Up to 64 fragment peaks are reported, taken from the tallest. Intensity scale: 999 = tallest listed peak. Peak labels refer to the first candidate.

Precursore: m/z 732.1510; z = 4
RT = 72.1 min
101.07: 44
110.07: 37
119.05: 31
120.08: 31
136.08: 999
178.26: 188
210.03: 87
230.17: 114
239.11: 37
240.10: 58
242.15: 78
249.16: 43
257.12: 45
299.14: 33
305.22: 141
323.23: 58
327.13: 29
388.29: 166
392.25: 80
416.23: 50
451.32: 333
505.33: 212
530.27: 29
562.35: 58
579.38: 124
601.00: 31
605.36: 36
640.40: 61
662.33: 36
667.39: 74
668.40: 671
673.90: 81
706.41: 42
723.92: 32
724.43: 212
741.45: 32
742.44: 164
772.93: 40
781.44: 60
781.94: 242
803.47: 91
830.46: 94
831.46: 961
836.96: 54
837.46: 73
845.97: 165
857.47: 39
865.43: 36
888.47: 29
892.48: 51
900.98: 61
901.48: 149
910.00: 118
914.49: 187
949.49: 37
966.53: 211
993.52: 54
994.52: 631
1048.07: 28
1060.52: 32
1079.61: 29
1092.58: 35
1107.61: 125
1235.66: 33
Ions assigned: y1 451.32; y2 579.38; y3 742.44; y4 857.47; y5 914.49; y6(2+) 673.90; y7(2+) 724.43; y8(2+) 781.94; y9(2+) 845.97; y10(2+) 910.00; y12(2+) 1048.07; b1 392.25; b2 505.33; b3 668.40; b4 831.46; b5 994.52; b6 1107.61; b7 1235.66; b13(2+) 1092.58; y2-17 562.35; y8-18(2+) 772.93; y9-18(2+) 836.96; y9-17(2+) 837.46; y10-18(2+) 900.98; y10-17(2+) 901.48; a3 640.40; a4 803.47; a5 966.53; a6 1079.61; internal-IQ 242.15; internal-QQ 257.12; internal-YY-28 299.14; internal-YY 327.13; internal-K[TMTpro]GD 605.36; internal-DTK[TMTpro]G 706.41; imm(Q) 101.07; imm(Y) 136.08; whole tag 305.22
Likeliest peptide: [TMTpro]-SLYYYIQQDTK[TMTpro]GDYQK[TMTpro] (near certain)
Calculated monoisotopic mass: 2924.5742 Da; Precursor error: +0.3 ppm; Matched intensity: 81%; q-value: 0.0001; From protein: Annexin A2 (Anxa2, P07356); Organism: Mus musculus; Stretches of unproven order: none

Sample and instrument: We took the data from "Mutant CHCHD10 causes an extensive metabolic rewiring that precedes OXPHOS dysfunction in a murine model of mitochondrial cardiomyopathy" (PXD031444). The biological source of the sample is Mus musculus. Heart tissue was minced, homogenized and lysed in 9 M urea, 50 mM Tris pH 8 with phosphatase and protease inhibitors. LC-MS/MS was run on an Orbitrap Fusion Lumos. Recorded for this sample: material: heart. Proteins were subjected to digestion with trypsin. Instrument: Orbitrap Fusion Lumos (fragmentation by HCD).